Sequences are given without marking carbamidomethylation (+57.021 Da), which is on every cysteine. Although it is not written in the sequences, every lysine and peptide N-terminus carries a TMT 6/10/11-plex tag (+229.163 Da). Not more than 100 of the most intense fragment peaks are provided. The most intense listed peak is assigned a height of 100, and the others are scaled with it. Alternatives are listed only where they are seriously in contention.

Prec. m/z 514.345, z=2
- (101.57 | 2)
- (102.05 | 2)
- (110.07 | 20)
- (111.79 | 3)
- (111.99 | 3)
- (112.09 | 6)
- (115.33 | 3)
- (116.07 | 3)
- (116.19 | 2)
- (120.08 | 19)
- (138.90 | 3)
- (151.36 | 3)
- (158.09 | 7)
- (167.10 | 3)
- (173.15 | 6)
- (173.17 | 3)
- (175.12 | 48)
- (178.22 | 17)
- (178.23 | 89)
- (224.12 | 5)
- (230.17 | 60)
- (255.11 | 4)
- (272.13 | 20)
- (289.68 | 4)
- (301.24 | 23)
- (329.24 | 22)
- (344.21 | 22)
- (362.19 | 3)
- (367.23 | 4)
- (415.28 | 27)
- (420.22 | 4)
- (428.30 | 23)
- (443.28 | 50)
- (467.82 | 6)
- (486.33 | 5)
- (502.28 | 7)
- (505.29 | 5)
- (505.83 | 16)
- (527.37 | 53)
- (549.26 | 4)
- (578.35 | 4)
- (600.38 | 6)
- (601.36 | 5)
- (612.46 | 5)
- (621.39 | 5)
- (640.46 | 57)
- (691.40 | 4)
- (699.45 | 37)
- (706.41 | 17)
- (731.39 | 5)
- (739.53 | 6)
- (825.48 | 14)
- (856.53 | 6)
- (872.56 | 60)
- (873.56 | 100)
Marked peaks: {"175.12": "y(1)+ +R", "600.38": "y(5)+", "699.45": "y(6)+ +V", "329.24": "b(1)+ +V", "428.30": "b(2)+ +V", "527.37": "b(3)+ +V", "640.46": "b(4)+ +L", "739.53": "b(5)+ +V", "158.09": "y(1)-NH3+", "272.13": "y(2)-NH3+", "301.24": "a(1)+", "612.46": "a(4)+", "505.83": "prec-NH3++", "112.09": "immonium R-NH3", "230.17": "whole tag"}
Suggested sequence: VVVLVNR
Confidence in the match: very high
Molecular formula: C44[13C]4H87N12[15N]O11; Calculated mass: 1026.6753 Da; Explained intensity: 41%; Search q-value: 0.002; Measured neutral mass: 1026.675 Da

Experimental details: Derived from Rattus norvegicus. Peptides were generated by digestion with trypsin. How were the spectra acquired? On Q Exactive, using HCD.